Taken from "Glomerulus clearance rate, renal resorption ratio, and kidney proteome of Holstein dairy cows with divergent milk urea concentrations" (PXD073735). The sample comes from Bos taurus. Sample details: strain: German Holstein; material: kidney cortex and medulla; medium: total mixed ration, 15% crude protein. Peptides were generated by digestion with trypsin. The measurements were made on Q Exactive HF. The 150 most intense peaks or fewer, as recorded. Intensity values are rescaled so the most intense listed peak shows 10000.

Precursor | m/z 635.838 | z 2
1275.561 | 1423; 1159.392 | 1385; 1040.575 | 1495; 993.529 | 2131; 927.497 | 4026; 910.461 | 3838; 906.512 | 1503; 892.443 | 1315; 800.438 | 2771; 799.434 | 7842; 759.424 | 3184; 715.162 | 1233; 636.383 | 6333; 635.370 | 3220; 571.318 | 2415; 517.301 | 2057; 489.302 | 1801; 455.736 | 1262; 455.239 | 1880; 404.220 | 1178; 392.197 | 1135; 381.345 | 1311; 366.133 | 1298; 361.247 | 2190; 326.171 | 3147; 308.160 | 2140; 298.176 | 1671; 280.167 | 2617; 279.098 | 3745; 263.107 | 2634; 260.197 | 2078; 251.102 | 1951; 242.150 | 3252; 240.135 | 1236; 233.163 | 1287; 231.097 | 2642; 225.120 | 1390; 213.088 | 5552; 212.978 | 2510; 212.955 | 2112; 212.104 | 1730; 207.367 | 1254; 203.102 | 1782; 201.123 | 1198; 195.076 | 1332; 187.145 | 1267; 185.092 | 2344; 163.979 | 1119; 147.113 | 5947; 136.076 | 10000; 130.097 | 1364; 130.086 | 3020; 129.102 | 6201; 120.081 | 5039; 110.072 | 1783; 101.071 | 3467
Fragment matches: 101.071 -> Imm-Q, 120.081 -> Imm-F, 129.102 -> y1-H2O, 130.086 -> y1-NH3, 136.076 -> Imm-Y, 147.113 -> y1, 203.102 -> a2, 213.088 -> b2-H2O, 231.097 -> b2, 242.150 -> LQ internal, 260.197 -> y2, 326.171 -> b3-H2O, 361.247 -> y3, 455.239 -> y7-H2O²⁺, 489.302 -> y4, 571.318 -> y9²⁺, 799.434 -> y6, 800.438 -> y6 isotope, 910.461 -> y7-NH3, 927.497 -> y7, 1040.575 -> y8
Rank 1: ETLQYFQTLK (99%)
Modified residues: none; Molecular formula: C59H91N13O18; Calculated mass: 1269.6605 Da; Explained intensity: 55%; Neutral mass: 1269.661 Da; Stretches of unproven order: Y5-F6